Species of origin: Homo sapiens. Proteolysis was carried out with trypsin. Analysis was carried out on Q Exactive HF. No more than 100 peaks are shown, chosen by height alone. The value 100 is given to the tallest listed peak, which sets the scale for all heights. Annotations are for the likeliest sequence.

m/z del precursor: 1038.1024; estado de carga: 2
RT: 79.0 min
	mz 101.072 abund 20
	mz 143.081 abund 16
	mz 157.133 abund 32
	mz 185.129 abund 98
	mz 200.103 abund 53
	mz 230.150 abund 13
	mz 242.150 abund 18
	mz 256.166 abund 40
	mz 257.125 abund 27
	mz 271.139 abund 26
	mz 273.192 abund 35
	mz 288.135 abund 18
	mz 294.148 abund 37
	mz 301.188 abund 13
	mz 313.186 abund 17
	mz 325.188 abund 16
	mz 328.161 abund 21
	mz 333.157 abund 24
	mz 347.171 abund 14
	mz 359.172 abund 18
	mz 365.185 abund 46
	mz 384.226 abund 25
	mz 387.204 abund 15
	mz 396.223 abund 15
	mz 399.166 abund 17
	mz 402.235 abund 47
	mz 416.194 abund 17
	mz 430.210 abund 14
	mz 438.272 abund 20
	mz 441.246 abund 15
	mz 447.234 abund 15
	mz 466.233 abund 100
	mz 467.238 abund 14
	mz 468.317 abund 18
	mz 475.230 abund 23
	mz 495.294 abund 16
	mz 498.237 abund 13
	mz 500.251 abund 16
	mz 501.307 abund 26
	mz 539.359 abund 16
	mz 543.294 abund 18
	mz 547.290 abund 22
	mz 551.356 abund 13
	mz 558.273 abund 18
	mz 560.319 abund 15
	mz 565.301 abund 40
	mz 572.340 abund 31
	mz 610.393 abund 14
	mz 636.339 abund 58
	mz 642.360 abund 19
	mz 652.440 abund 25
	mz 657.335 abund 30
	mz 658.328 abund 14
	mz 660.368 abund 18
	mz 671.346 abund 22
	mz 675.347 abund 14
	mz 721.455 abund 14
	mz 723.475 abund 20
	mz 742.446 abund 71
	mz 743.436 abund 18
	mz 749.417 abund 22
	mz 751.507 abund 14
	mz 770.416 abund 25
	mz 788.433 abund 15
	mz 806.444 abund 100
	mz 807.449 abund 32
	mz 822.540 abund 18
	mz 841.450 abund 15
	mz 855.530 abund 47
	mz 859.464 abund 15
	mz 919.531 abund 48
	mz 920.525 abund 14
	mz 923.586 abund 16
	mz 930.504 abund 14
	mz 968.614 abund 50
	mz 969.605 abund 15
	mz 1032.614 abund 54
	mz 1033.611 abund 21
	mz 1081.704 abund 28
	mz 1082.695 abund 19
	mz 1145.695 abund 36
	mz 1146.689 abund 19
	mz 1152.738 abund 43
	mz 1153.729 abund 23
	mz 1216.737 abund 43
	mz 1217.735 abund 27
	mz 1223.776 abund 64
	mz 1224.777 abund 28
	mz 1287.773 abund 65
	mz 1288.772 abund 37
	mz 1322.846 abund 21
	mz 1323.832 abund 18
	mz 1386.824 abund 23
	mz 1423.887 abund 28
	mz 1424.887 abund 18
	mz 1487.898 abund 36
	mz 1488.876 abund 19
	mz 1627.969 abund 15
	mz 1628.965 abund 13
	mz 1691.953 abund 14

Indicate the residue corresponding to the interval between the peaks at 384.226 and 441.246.
Difference 57.020, in line with glycine (G) (residue mass 57.021).

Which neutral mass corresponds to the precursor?
Evaluating 2 × (m/z − 1.00728) gives 2074.190 Da.

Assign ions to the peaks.
101.072 imm Q; 143.081 int AA; 157.133 a2; 185.129 b2; 200.103 int AQ; 230.150 y2-CH4SO; 242.150 int VAA; 256.166 b3; 257.125 int AQG; 271.139 int AAQ; 294.148 y2; 301.188 y3-CH4SO; 328.161 int AAQG; 333.157 int QGF; 365.185 y3; 384.226 b4; 402.235 y4-CH4SO; 441.246 b5; 466.233 y4; 467.238 y4 M+1; 501.307 y5-CH4SO; 547.290 y5-H2O; 565.301 y5; 572.340 y6-CH4SO; 636.339 y6; 671.346 b7-H2O; 742.446 y8-CH4SO; 749.417 y7; 770.416 b8-H2O; 788.433 b8; 806.444 y8; 807.449 y8 M+1; 841.450 b9-H2O; 855.530 y9-CH4SO; 859.464 b9; 919.531 y9; 930.504 b10; 968.614 y10-CH4SO; 1032.614 y10; 1033.611 y10 M+1; 1081.704 y11-CH4SO; 1145.695 y11; 1146.689 y11 M+1; 1152.738 y12-CH4SO; 1216.737 y12; 1217.735 y12 M+1; 1223.776 y13-CH4SO; 1224.777 y13-CH4SO M+1; 1287.773 y13; 1288.772 y13 M+1; 1322.846 y14-CH4SO; 1423.887 y15-CH4SO; 1424.887 y15-CH4SO M+1; 1487.898 y15; 1627.969 y17-CH4SO; 1628.965 y17-CH4SO M+1

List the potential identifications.
IAAQGFTVAAILLGLAVTAM[+15.9949]K
Posterior probability: 99%

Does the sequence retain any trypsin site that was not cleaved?
Count: 0.

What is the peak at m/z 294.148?
The ion y2 gives the peak at m/z 294.148; it corresponds to the last 2 residues (MK), charge 1+.